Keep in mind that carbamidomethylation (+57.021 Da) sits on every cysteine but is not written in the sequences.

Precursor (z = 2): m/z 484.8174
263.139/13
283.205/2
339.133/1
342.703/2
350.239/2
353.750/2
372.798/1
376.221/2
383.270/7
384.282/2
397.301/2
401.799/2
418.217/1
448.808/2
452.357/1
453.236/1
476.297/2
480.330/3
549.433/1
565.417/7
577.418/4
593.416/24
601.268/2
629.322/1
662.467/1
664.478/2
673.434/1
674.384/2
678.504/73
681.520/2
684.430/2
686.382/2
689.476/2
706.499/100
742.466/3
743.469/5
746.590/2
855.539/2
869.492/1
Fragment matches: 742.466 = y6+; 855.539 = y7+; 383.270 = b3+; 476.297 = precursor-NH3++
Assignment: ILRKPDVK, strong, 90%
Formula: C44H81N13O11
Calculated monoisotopic mass: 967.6179 Da
Explained intensity: 5%
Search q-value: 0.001
Protein: Elongation factor G (fusA, A0A1M5L9A9)
Neutral mass: 967.620 Da

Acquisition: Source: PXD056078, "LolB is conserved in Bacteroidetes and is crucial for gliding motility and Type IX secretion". Origin (species): Flavobacterium johnsoniae. Protease for the digest: trypsin. Note that the instrument was timsTOF Pro.